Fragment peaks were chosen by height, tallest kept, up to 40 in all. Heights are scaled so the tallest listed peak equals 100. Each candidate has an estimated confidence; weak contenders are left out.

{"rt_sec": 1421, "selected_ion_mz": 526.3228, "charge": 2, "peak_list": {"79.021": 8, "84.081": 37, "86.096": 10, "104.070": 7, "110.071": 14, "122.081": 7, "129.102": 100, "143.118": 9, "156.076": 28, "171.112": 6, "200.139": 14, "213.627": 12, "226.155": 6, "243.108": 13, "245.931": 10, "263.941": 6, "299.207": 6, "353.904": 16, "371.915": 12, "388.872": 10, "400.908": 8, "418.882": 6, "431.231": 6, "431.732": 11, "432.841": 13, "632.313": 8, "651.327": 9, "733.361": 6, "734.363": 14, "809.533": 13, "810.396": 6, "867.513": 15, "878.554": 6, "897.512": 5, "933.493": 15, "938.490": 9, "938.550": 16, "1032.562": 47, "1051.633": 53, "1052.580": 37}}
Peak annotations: 156.076 [y1 +H], 243.108 [y2 +S], 867.513 [y7], 938.550 [y8 +A], 809.533 [b7], 878.554 [b8-H2O], 1051.633 [precursor], 84.081 [Imm-K-NH3], 86.096 [Imm-L/I], 110.071 [Imm-H]
Likeliest peptide: IAKQRIVSH [very strong, 99%]
Modified residues: none
Calculated mass: 1050.6298 Da
Matched intensity: 32%
Cleavages seen: 4 of 8
Protein's organism: Homo sapiens

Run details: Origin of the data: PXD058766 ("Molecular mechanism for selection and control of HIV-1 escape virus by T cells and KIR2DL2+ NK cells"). The study's record names Homo sapiens and Human immunodeficiency virus 1. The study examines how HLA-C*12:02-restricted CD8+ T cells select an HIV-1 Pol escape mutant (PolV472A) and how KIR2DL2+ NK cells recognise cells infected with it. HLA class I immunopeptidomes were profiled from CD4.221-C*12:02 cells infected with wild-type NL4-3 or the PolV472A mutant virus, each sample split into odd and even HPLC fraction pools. The spectra come from peptides that were not subjected to protease digestion. The spectra were recorded on Q Exactive HF.